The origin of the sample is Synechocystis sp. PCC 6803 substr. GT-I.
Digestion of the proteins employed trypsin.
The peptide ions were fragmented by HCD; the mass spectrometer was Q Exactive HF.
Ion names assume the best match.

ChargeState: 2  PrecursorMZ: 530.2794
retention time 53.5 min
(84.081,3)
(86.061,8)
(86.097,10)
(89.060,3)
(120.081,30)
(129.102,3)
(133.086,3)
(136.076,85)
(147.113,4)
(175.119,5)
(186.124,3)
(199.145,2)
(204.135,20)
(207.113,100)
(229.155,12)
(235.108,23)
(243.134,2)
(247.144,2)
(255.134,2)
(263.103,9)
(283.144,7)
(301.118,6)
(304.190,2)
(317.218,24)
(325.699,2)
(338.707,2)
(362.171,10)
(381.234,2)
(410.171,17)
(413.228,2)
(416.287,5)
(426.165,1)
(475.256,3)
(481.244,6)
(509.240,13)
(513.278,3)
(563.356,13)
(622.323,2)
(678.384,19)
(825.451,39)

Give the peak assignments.
147.113 (y1 +K), 204.135 (y2 +G), 317.218 (y3 +I), 416.287 (y4 +V), 563.356 (y5 +F), 678.384 (y6 +D), 825.451 (y7 +F), 413.228 (y7^2), 235.108 (b2 +AY), 129.102 (y1-H2O), 186.124 (y2-H2O), 207.113 (a2), 247.144 (FV internal), 263.103 (FD internal), 362.171 (DFV internal), 410.171 (FDF internal), 426.165 (YFD internal), 475.256 (DFVI internal), 509.240 (FDFV internal), 84.081 (imm. K-NH3), 86.097 (imm. L/I), 120.081 (imm. F), 136.076 (imm. Y)

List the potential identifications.
AYFDFVIGK
P(correct): 99%

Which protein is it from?
Allophycocyanin alpha chain (apcA, Q01951), residues 151 to 159.

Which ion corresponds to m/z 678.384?
Peak m/z 678.384 -> y6: the last 6 residues (DFVIGK), charge 1+.

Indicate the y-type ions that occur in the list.
y1, y2, y3, y4, y5, y6 and y7.